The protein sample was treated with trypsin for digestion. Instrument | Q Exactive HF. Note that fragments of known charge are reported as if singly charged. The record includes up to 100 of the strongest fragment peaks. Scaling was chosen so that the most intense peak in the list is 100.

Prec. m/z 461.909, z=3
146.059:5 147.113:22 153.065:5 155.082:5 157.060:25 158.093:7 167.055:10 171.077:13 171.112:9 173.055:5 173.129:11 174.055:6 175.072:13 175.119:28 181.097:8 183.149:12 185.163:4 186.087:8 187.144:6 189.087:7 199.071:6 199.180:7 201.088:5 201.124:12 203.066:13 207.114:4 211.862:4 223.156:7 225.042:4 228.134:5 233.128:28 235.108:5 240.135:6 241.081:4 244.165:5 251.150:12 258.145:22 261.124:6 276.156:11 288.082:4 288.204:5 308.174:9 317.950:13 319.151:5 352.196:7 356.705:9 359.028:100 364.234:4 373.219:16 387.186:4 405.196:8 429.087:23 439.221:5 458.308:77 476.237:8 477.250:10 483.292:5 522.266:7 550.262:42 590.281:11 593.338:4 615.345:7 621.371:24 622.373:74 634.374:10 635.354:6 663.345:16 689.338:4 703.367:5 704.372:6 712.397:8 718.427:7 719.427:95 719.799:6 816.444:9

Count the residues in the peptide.
12 amino acid residues.

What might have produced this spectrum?
ESTLHLINAEEK, probability 99%

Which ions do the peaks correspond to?
147.113 is y1 | 276.156 is y2 | 405.196 is y3 | 476.237 is y4 | 590.281 is y5 | 703.367 is y6 | 816.444 is y7 | 477.250 is y8(2+) | 258.145 is y2-H2O | 387.186 is y3-H2O | 199.071 is b2-H2O | 550.262 is b5-H2O | 663.345 is b6-H2O | 189.087 is a2

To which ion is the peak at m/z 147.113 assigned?
The m/z 147.113 peak is y1, meaning the last residue (K), charge 1+.

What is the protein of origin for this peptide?
Biorientation of chromosomes in cell division protein 1-like 1 (BOD1L1, Q8NFC6), residues 2451 to 2462.

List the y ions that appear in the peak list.
y1, y2, y3, y4, y5, y6, y7 and y8.

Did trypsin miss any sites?
The peptide contains none.